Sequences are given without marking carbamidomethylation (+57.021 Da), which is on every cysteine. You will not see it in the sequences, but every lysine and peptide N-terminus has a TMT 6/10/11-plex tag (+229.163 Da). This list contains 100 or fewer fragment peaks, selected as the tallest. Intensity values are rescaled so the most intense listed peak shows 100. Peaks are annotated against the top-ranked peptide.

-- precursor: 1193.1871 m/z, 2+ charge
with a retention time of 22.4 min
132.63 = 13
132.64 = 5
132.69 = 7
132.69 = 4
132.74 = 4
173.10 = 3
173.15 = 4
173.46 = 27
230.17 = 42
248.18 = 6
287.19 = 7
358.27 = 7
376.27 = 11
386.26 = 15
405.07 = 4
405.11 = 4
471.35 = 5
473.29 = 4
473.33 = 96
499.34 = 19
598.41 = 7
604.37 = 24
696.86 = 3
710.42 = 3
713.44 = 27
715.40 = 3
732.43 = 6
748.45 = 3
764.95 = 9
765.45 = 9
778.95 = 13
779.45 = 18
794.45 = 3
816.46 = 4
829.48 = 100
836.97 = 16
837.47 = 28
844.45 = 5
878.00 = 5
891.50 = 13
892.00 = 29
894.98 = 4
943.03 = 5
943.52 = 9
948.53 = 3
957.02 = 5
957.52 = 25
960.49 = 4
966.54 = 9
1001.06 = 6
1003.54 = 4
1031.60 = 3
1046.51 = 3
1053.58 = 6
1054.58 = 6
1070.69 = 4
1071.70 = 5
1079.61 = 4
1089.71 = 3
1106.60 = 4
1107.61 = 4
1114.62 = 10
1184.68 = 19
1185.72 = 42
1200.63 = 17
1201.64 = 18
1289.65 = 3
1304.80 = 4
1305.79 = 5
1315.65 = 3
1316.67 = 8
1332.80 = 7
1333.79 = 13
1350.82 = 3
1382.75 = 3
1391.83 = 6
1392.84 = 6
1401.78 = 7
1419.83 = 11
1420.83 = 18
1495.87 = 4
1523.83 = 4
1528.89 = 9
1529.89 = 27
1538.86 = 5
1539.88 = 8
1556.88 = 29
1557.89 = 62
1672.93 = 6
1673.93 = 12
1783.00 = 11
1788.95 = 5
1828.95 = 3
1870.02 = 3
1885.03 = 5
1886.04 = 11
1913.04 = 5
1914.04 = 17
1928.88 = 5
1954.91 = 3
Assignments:
ion	m/z
y(1)+ +K	376.27
y(2)+ +P	473.33
y(3)+ +M	604.37
y(4)+ +Q	732.43
y(5)+ +P	829.48
y(6)+ +H	966.54
y(7)+ +S	1053.58
y(8)+ +F	1200.63
y(9)+ +D	1315.65
y(10)+ +K	1672.93
y(10)++	836.97
b(1)+ +G	287.19
b(2)+ +V	386.26
b(3)+ +I	499.34
b(4)+ +V	598.41
b(5)+ +D	713.44
b(6)+ +K	1070.69
b(7)+ +D	1185.72
b(8)+ +F	1332.80
b(9)+ +S	1419.83
b(9)++	710.42
b(10)+ +H	1556.88
b(10)++	778.95
b(12)++ +PQ	891.50
b(13)+ +M	1913.04
b(13)++	957.02
y(4)-NH3+	715.40
b(10)-H2O+	1538.86
a(2)+	358.27
a(3)+	471.35
a(8)+	1304.80
a(9)+	1391.83
a(10)+	1528.89
a(13)+	1885.03
precursor-NH3++	1184.68
DK internal	473.29
intact tag	230.17
b(10)++ 13C	779.45
y(10)++ 13C	837.47
y(7)+ 13C	1054.58
b(6)+ 13C	1071.70
y(8)+ 13C	1201.64
a(8)+ 13C	1305.79
a(9)+ 13C	1392.84
b(9)+ 13C	1420.83
b(10)-H2O+ 13C	1539.88
y(10)+ 13C	1673.93
Sequences that fit:
#1 GVIVDKDFSHPQMPK	99%
Mods: only the fixed ones; Molecular formula: C100[13C]12H180N23[15N]3O28S; Theoretical neutral mass: 2384.3495 Da; Error: +4.3 ppm; Matched intensity: 63%; Species: Homo sapiens; Precursor neutral mass: 2384.360 Da

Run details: The sample was sourced from Homo sapiens. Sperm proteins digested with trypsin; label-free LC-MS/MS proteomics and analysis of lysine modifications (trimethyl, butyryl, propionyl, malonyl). Sample details: material: sperm from semen; clinical group: normal. The protein sample was treated with trypsin for digestion. Instrument: Orbitrap Fusion (fragmentation by HCD).